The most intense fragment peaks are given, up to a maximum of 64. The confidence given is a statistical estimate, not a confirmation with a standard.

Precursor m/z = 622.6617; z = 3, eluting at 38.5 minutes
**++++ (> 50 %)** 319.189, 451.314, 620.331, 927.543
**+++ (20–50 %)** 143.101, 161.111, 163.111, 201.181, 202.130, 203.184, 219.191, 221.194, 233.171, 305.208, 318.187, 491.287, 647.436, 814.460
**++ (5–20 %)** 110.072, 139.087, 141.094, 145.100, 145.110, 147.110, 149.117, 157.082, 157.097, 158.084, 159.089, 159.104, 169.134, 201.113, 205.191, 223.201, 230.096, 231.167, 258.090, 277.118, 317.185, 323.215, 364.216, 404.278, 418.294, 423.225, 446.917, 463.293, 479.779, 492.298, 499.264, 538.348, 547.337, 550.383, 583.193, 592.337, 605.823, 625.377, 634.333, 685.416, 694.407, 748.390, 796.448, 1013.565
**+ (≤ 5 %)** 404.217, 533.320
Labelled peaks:
- y1+ +K[iTRAQ8plex], 451.314
- y2+ +V, 550.383
- y3+ +P, 647.436
- b1+ +[iTRAQ8plex]-W, 491.287
- b2+ +E, 620.331
- a1+, 463.293
- a2+, 592.337
- imm. W, 159.089
- intact tag, 305.208
Best hit: [iTRAQ8plex]-WEPC[Carbamidomethyl]NNNPVK[iTRAQ8plex]
Probability: 99%
PTMs: an iTRAQ 8-plex tag on the N-terminus, carbamidomethylation on C4 and an iTRAQ 8-plex tag on K10; Molecular formula: C68[13C]14H128N22[15N]2O23S; Theoretical neutral mass: 1864.9715 Da; Precursor error: -4.4 ppm; Bond coverage: 5 of 9; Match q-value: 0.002; Order not fixed by the main ion series: P3-N7

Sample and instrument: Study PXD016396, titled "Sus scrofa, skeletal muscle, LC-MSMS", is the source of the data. The sample was taken from Sus scrofa domesticus. Experimental condition: run type: fraction series; strain: Duroc x Landrace x Large White crossbred; material: longissimus dorsi skeletal muscle; multiplexed diets: control (1.31% lysine), lysine deficiency (0.83% lysine), lysine rescue, pooled reference; fraction: 12. The sample was digested using trypsin. Tandem mass spectra were obtained on Orbitrap Fusion by means of HCD fragmentation.